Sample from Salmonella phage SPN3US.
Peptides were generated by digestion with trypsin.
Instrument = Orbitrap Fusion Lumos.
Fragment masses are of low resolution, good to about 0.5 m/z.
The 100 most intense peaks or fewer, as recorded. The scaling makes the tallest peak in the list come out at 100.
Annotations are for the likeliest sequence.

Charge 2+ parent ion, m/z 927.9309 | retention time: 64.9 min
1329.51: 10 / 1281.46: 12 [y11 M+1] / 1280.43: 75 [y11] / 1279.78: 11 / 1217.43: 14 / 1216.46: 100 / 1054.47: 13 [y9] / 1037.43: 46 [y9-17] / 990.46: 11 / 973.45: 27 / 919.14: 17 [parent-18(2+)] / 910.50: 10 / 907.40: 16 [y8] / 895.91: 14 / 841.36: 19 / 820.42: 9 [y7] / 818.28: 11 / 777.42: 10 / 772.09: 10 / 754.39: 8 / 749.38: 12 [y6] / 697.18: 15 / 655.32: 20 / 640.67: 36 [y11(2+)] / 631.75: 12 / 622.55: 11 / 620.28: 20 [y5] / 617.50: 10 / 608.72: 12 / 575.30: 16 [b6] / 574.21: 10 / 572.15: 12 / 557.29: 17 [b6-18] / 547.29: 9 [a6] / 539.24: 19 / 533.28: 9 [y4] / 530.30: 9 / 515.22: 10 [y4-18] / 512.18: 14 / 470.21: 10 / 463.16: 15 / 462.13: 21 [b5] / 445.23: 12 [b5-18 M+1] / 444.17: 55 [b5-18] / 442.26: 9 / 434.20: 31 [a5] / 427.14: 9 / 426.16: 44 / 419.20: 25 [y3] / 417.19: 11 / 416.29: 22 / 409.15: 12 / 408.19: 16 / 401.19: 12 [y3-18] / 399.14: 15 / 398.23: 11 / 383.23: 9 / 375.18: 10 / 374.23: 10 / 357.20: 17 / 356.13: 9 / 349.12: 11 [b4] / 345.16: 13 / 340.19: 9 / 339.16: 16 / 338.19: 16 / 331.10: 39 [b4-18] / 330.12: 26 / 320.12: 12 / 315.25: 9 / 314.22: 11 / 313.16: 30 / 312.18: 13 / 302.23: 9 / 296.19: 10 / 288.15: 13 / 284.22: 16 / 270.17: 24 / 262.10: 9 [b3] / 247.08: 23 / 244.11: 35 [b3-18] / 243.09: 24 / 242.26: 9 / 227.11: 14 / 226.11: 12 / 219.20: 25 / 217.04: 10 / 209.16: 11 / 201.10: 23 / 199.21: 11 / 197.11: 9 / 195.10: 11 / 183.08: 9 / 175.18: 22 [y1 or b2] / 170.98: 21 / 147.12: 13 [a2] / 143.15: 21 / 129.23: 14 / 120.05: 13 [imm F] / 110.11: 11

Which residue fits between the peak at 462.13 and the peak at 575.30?
Difference 113.17, in line with leucine or isoleucine (L/I) (residue mass 113.08).

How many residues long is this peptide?
Length: 17 residues.

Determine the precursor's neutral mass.
Using (m/z − 1.00728) × 2, the mass is 1853.847 Da.

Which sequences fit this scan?
SSSSLLPEM(ox)SAESNPFR (very strong, 99%)